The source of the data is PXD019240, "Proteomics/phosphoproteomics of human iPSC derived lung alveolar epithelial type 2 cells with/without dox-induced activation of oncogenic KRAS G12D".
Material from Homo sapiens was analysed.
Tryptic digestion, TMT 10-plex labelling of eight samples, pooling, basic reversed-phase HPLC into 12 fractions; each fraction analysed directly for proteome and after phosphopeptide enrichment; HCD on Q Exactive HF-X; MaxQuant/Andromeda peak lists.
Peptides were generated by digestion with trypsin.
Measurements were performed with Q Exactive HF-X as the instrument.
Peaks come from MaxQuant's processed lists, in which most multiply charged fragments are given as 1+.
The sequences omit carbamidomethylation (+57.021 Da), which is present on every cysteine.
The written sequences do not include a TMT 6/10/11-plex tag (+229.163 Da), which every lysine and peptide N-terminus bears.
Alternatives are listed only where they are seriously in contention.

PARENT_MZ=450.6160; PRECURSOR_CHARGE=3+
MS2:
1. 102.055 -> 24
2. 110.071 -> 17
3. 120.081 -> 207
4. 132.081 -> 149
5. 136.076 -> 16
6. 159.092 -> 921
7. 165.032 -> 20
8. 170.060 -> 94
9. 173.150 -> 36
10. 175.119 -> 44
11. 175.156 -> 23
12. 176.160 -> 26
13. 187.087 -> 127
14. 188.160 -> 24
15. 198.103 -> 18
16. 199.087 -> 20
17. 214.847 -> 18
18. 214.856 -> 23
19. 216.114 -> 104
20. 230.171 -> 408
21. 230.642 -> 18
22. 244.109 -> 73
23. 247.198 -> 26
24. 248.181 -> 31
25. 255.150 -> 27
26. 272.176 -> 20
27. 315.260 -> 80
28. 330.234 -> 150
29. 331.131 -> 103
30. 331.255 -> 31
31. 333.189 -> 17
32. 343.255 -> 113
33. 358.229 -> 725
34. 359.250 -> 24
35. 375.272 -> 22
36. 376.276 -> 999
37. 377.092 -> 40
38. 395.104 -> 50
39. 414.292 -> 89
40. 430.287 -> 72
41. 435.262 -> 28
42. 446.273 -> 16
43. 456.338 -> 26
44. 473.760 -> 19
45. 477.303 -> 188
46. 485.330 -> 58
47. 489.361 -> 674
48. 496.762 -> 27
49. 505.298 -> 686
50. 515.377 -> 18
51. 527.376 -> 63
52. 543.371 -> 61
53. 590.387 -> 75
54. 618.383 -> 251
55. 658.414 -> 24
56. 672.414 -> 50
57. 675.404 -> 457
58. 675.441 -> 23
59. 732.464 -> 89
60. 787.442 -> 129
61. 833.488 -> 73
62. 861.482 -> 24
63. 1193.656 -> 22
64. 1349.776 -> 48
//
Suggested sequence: QFLGWLK, probability 99%
Calculated mass: 1348.8273 Da | Precursor error: -0.8 ppm | Intensity explained: 76% | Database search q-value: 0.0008 | Species: Homo sapiens | Stretches of unproven order: none
Assigned peaks: 376.276 [y(1)], 489.361 [y(2)], 675.441 [y(3)], 732.464 [y(4)], 358.229 [b(1)], 505.298 [b(2)], 618.383 [b(3)], 675.404 [b(4)], 861.482 [b(5)], 359.250 [y(1)-NH3], 658.414 [y(3)-NH3], 330.234 [a(1)], 477.303 [a(2)], 590.387 [a(3)], 833.488 [a(5)], 216.114 [internal GW-CO], 244.109 [internal GW], 120.081 [imm(F)], 159.092 [imm(W)], 230.171 [tag ion]